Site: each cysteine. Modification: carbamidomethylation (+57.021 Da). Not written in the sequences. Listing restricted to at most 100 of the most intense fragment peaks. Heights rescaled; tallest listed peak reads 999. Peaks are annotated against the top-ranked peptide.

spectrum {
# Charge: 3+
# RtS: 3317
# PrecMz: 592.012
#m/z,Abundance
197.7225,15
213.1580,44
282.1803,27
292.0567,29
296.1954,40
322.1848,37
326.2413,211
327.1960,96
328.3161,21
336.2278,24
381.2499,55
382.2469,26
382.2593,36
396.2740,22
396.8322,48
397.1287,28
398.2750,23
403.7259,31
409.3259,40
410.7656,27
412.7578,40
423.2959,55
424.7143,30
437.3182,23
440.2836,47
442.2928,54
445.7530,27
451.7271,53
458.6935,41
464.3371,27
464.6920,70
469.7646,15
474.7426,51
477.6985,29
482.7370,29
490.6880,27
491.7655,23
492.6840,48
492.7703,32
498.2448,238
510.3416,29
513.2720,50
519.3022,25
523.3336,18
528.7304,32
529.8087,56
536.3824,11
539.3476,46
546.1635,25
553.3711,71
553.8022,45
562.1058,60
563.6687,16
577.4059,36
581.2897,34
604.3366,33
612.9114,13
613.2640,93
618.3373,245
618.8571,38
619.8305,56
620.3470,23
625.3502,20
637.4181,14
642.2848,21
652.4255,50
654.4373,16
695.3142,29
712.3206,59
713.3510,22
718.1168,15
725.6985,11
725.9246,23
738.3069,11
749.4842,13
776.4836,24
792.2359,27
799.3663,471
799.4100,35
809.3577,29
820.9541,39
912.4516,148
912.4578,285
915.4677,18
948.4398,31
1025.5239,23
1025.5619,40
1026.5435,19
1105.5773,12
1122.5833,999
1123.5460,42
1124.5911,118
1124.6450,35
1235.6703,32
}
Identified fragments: y4 (498.2448), y5 +D (613.2640), y6 +V (712.3206), y7 +S (799.3663), y8 +L (912.4516), y9 +I (1025.5239), y9^2 (513.2720), y10 +P (1122.5833), y11 +I (1235.6703), y11^2 (618.3373), b3 +VNL (327.1960), b5 +VL (539.3476), b6 +I (652.4255), b7 +P (749.4842), y6-17 (695.3142), y10-17 (1105.5773), internal LV (213.1580), internal LVL (326.2413), internal VLIP (423.2959), internal NLVL (440.2836), internal PILSVD (625.3502)
Putative peptide: VNLVLIPILSVDGHER
Conf.: fairly confident
Mods: none | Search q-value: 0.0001 | Taxon: Caulobacter vibrioides | Order not fixed by the main ion series: V1-L3, V4-L5, G13-R16

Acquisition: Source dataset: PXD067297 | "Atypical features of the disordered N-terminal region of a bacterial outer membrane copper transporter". The sample was prepared from Caulobacter vibrioides NA1000. The sample: strain: NA1000; medium: PYE. Peptides were produced with trypsin as the protease. Recorded on timsTOF Pro.